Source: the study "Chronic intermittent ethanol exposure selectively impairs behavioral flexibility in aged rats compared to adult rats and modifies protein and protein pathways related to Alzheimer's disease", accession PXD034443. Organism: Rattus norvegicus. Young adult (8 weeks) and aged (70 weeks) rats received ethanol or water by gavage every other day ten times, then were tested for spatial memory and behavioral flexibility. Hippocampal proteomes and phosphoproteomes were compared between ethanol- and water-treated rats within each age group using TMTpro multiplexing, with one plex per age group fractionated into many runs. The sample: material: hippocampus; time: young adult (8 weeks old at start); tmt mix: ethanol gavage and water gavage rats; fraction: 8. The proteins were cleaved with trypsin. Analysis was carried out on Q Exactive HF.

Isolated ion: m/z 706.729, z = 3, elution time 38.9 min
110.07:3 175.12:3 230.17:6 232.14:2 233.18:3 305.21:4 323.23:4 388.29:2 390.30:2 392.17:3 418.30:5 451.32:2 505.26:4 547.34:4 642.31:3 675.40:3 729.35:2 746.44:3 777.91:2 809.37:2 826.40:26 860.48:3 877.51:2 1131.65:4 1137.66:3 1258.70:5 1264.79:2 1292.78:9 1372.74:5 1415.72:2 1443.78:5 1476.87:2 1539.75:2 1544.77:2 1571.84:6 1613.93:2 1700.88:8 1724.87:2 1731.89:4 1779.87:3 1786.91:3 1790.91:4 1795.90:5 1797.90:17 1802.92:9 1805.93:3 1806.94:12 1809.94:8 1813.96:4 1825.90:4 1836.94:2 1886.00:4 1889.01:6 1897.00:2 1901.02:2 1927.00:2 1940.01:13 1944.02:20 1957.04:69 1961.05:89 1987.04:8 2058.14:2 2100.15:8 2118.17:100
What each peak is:
- 175.12: y1 +R
- 232.14: y2 +G
- 392.17: y3 +C[Carbamidomethyl]
- 505.26: y4 +L
- 642.31: y5 +H
- 729.35: y6 +S
- 826.40: y7 +P
- 1258.70: y8 +K[TMTpro]
- 1372.74: y9 +N
- 1443.78: y10 +A
- 1571.84: y11 +Q
- 1700.88: y12 +E
- 418.30: b1 +[TMTpro]-L
- 547.34: b2 +E
- 675.40: b3 +Q
- 746.44: b4 +A
- 860.48: b5 +N
- 1292.78: b6 +K[TMTpro]
- 1476.87: b8 +PS
- 1613.93: b9 +H
- 809.37: y7-NH3
- 777.91: y11-NH3++
- 390.30: a1
- 1264.79: a6
- 2118.17: precursor
- 110.07: Imm-H
- 305.21: whole tag
Peptide: [TMTpro]-LEQANK[TMTpro]PSHLC[Carbamidomethyl]GR (0.99)
Theoretical neutral mass: 2117.1661 Da
Intensity explained: 39%
Cleavages seen: 12 of 12
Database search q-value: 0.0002